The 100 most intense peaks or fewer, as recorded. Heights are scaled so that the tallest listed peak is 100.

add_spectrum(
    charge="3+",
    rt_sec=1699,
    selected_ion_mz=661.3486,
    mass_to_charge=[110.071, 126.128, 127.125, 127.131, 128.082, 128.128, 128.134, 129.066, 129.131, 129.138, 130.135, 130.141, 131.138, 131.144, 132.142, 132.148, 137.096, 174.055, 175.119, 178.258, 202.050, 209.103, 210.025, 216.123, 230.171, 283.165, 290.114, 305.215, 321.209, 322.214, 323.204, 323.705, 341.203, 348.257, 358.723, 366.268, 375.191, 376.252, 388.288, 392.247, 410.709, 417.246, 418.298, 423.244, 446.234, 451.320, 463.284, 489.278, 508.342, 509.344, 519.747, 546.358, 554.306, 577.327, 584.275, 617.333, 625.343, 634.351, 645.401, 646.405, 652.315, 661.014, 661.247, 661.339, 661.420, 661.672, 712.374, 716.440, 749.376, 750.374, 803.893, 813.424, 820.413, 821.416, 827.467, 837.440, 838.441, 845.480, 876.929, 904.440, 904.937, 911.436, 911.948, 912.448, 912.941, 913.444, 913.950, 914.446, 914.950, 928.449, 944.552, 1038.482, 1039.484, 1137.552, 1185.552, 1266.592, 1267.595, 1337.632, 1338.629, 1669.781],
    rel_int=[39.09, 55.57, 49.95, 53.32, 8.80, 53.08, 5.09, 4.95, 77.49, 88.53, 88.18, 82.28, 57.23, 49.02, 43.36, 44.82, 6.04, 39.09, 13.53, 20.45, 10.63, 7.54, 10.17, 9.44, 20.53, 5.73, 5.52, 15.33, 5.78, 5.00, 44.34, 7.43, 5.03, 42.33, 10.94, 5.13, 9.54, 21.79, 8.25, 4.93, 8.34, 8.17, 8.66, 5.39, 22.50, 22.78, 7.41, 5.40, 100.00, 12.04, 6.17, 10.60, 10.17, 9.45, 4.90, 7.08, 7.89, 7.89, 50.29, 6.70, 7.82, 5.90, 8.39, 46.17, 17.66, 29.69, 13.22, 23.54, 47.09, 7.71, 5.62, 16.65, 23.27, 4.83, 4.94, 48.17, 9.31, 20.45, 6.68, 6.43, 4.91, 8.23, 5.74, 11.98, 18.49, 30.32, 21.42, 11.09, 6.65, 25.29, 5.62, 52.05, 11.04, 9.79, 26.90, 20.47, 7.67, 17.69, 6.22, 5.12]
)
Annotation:
y_1+ +K[TMTpro] 451.320
y_2+ +G 508.342
y_3+ +H 645.401
y_3++ 323.204
y_4+ +A 716.440
y_4++ 358.723
y_5+ +E 845.480
y_5++ 423.244
y_6+ +V 944.552
y_8++ +AW[Dioxidation] 617.333
y_12++ 803.893
b_1+ +[TMTpro]-A 376.252
b_2+ +S 463.284
b_3+ +N 577.327
b_4+ +G 634.351
b_5+ +D 749.376
b_6+ +A 820.413
b_7+ +W[Dioxidation] 1038.482
b_8+ +V 1137.552
b_9+ +E 1266.592
b_10+ +A 1337.632
y_5-H2O+ 827.467
a_1+ 348.257
internal AH 209.103
internal AW[Dioxidation] 290.114
immonium H 110.071
intact tag 305.215
tag reporter 126.128
tag reporter 127.125
tag reporter 127.131
tag reporter 128.128
tag reporter 128.134
tag reporter 129.131
tag reporter 129.138
tag reporter 130.135
tag reporter 130.141
tag reporter 131.138
tag reporter 131.144
tag reporter 132.142
tag reporter 132.148
y_3++ iso1 323.705
y_2+ iso1 509.344
y_3+ iso1 646.405
b_5+ iso1 750.374
b_6+ iso1 821.416
b_7+ iso1 1039.484
b_9+ iso1 1267.595
b_10+ iso1 1338.629
Leading candidate: [TMTpro]-ASNGDAW[Dioxidation]VEAHGK[TMTpro], good
Error: +4.5 ppm
Bond coverage: 12 of 12
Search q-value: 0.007
Source protein: Stress-70 protein, mitochondrial (Hspa9, P38647)
Location: 147-159

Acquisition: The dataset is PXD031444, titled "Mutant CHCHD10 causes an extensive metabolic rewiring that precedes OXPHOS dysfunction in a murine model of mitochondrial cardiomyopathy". The sample was sourced from Mus musculus. Sample details: material: heart. Protease: trypsin. Which instrument and fragmentation? Orbitrap Fusion Lumos and HCD.